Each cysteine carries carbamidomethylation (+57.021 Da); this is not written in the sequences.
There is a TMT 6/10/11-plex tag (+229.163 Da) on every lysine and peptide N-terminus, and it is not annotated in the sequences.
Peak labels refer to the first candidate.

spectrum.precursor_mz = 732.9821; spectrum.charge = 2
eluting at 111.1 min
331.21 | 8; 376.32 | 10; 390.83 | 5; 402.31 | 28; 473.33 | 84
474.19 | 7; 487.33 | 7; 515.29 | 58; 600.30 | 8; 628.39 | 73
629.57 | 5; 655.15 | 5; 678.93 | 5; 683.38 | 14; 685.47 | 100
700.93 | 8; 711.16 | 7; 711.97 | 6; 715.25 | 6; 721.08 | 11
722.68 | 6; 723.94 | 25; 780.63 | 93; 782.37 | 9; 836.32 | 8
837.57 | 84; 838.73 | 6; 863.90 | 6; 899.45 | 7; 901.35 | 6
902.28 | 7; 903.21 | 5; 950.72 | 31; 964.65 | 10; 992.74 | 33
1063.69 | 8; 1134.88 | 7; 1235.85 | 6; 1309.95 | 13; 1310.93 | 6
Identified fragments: 376.32 [y1 +K] | 473.33 [y2 +P] | 683.38 [y4 +PL] | 780.63 [y5 +P] | 390.83 [y5²⁺] | 837.57 [y6 +G] | 950.72 [y7 +L] | 1063.69 [y8 +L] | 1134.88 [y9 +A] | 331.21 [b1 +T] | 402.31 [b2 +A] | 515.29 [b3 +L] | 628.39 [b4 +L] | 685.47 [b5 +G] | 782.37 [b6 +P] | 992.74 [b8 +PL] | 487.33 [a3] | 600.30 [a4] | 964.65 [a8] | 723.94 [parent-H2O²⁺] | 474.19 [y2 M+1] | 629.57 [b4 M+1] | 838.73 [y6 M+1]
Candidates, best first:
* TALLGPPLPK (0.99)
Mods: only the fixed ones | Bond coverage: 8 of 9 | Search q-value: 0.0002 | Taxon: Paratrimastix pyriformis | Neutral mass: 1463.950 Da | Stretches of unproven order: P7-L8

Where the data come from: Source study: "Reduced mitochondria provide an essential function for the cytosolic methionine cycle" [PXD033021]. The biological material was derived from Paratrimastix pyriformis. Proteolysis was carried out with trypsin. Spectra were acquired by CID fragmentation; the instrument was Orbitrap Fusion. Fragment masses are of low resolution, good to about 0.5 m/z.